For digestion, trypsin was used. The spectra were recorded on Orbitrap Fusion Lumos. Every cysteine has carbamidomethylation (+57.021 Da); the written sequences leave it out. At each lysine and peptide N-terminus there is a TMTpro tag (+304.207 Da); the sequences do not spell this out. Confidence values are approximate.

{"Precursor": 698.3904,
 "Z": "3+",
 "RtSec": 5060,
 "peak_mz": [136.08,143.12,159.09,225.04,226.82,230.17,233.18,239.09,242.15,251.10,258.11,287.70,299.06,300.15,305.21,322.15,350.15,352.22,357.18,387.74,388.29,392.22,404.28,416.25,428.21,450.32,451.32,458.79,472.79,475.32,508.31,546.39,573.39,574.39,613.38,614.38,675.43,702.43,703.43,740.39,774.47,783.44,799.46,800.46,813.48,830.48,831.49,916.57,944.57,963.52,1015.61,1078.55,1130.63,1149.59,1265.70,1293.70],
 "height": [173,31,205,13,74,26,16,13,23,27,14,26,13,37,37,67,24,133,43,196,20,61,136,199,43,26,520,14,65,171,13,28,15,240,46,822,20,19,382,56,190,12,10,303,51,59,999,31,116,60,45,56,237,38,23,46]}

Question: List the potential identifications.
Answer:
  VAVEAGIADYWYK (prob. 0.99)

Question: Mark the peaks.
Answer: 136.08: imm(Y), 159.09: imm(W), 242.15: internal AGI, 258.11: internal EAG, 300.15: internal AVE, 305.21: cleaved tag, 357.18: internal VEAG, 392.22: y3-NH3++, 404.28: b1+, 451.32: y1+, 475.32: b2+, 546.39: a3+, 574.39: b3+, 614.38: y2+, 675.43: a4+, 703.43: b4+, 774.47: b5+, 783.44: y3-NH3+, 800.46: y3+, 813.48: b6-H2O+, 831.49: b6+, 916.57: a7+, 944.57: b7+, 963.52: y4+, 1015.61: b8+, 1078.55: y5+, 1130.63: b9+, 1149.59: y6+, 1265.70: a10+, 1293.70: b10+

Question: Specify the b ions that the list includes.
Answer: b1, b2, b3, b4, b5, b6, b7, b8, b9 and b10.

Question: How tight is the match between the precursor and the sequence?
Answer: theoretical_mz=698.3903; error=+0.2 ppm.

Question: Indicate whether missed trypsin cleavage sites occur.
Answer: It has none.